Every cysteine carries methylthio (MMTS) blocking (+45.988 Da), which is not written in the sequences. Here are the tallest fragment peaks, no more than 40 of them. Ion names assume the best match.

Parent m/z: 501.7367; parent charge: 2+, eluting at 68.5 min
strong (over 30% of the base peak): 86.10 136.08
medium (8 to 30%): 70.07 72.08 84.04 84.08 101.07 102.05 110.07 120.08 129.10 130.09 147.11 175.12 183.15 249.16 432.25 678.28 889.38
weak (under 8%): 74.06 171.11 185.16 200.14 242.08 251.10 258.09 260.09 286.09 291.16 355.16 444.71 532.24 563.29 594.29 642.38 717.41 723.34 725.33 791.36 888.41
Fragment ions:
175.12,y1
432.25,y4
563.29,y5
84.04,a1
86.10,Imm-L/I
101.07,Imm-Q
102.05,Imm-E
Top hit: (pyro)-QAQEMGLSR
Certainty: 90%
Modifications: cyclisation to pyroglutamate on the N-terminus
Formula: C40H67N13O15S
Theoretical neutral mass: 1001.4600 Da
Share of listed intensity explained: 35%
Cleavages seen: 3 of 8
Protein match: Nuclear protein localization protein 4 (NPL4, P33755)
Position in protein: 313-321
Organism: Saccharomyces cerevisiae
Order taken from the database: Q1-E4, G6-S8

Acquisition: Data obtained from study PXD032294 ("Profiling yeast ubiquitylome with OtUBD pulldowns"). The sample derives from Saccharomyces cerevisiae. Experimental condition: material: whole cell lysate, affinity pulldown eluate; medium: YPD; time: mid-exponential phase. The digestion used trypsin. The experiment used Q Exactive as its mass spectrometer.